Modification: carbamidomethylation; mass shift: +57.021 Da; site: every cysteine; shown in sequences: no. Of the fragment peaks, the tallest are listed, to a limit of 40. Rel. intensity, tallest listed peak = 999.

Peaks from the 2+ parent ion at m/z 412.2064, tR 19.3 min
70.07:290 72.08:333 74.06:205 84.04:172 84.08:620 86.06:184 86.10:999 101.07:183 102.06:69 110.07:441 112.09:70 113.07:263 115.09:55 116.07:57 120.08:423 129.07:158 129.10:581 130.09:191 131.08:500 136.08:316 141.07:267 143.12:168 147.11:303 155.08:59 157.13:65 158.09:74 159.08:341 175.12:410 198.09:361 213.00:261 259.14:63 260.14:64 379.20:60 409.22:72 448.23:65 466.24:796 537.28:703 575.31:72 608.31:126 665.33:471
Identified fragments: 175.12 y1; 409.22 y3; 466.24 y4; 537.28 y5; 608.31 y6; 665.33 y7; 159.08 b2; 158.09 y1-NH3; 448.23 y4-H2O; 260.14 y5-H2O^2; 141.07 b2-H2O; 198.09 b3-H2O; 131.08 a2; 101.07 int(GA-CO); 129.07 int(GA); 74.06 imm(T); 112.09 imm(R-NH3); 120.08 imm(F)
Peptide: GTGAAGSFR (99%)
PTMs: none; Chemical formula: C34H54N12O12; Precursor error: -0.2 ppm; Intensity explained: 48%; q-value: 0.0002; Organism: Dreissena polymorpha; Neutral mass: 822.398 Da; Residues the ladder does not order: G1-T2, S7-F8

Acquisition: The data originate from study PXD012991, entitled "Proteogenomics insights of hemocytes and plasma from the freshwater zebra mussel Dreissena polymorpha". Organism(s): Dreissena polymorpha. The proteins underwent trypsin digestion. Run on Q Exactive.